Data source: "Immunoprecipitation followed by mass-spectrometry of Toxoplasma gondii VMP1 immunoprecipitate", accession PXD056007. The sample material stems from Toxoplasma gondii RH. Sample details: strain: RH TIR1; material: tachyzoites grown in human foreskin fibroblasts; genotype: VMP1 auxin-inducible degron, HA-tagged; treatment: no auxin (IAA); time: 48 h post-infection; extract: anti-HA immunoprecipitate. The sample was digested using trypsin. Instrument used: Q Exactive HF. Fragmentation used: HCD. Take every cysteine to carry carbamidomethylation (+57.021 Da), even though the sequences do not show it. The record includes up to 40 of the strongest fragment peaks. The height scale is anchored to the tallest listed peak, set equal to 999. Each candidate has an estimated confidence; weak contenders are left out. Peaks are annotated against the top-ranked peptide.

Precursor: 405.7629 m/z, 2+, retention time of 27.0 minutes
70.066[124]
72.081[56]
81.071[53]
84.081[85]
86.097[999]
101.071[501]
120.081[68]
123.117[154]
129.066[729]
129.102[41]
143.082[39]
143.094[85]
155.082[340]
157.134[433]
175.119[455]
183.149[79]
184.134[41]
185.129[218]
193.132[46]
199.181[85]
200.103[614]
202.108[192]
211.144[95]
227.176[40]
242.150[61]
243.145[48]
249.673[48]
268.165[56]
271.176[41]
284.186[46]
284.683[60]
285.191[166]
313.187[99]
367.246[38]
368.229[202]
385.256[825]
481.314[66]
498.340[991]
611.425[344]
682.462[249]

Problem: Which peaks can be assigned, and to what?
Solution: 70.07 [imm P]; 86.10 [imm L/I]; 101.07 [a(2)]; 129.07 [b(2)]; 143.08 [AA internal]; 157.13 [AI-CO internal]; 175.12 [y(1)]; 183.15 [LP-CO internal]; 185.13 [AI internal]; 199.18 [IL-CO internal]; 200.10 [b(3)]; 211.14 [LP internal]; 227.18 [IL internal]; 249.67 [y(4)^2]; 271.18 [y(2)-NH3]; 285.19 [a(4)]; 313.19 [b(4)]; 367.25 [y(3)-H2O]; 368.23 [y(3)-NH3]; 385.26 [y(3)]; 481.31 [y(4)-NH3]; 498.34 [y(4)]; 611.43 [y(5)]; 682.46 [y(6)]

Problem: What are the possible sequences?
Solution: {"GAAILPLR": "99%"}